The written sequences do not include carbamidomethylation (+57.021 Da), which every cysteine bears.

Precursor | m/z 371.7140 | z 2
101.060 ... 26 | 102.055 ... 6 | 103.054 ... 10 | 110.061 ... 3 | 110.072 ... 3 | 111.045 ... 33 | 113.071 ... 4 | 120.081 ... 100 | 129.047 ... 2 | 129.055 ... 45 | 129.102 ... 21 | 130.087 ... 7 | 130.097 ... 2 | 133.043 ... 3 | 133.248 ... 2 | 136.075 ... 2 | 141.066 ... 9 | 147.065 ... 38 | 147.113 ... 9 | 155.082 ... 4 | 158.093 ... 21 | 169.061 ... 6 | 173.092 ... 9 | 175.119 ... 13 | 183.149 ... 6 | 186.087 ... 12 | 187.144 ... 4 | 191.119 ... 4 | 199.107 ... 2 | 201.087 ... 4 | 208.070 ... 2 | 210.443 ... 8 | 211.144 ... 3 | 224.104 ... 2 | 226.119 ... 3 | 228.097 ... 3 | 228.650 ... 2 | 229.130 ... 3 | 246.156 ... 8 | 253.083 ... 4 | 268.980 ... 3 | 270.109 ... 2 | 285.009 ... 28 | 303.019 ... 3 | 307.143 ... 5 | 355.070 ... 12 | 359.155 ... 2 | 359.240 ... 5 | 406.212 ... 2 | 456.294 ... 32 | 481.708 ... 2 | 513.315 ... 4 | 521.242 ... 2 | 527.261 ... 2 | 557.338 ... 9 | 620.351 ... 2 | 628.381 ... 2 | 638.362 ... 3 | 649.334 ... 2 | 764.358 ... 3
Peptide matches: {"NATPIAR": "99%"}
Modified residues: none; Monoisotopic mass: 741.4133 Da; Error: +0.1 ppm; Explained intensity: 20%; Backbone bonds with an ion: 6 of 6; Observed mass: 741.413 Da
Annotation: 175.119 y(1); 246.156 y(2); 359.240 y(3); 456.294 y(4); 228.650 y(4)++; 557.338 y(5); 628.381 y(6); 186.087 b(2); 229.130 y(2)-NH3; 169.061 b(2)-NH3; 270.109 b(3)-NH3; 158.093 a(2)

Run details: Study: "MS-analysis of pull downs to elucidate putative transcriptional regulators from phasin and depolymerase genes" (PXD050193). The sample was taken from Cupriavidus necator H16. For digestion, trypsin was used. MS/MS acquired on Q Exactive HF. Fragment m/z values are singly charged equivalents where a charge could be assigned, and as recorded otherwise.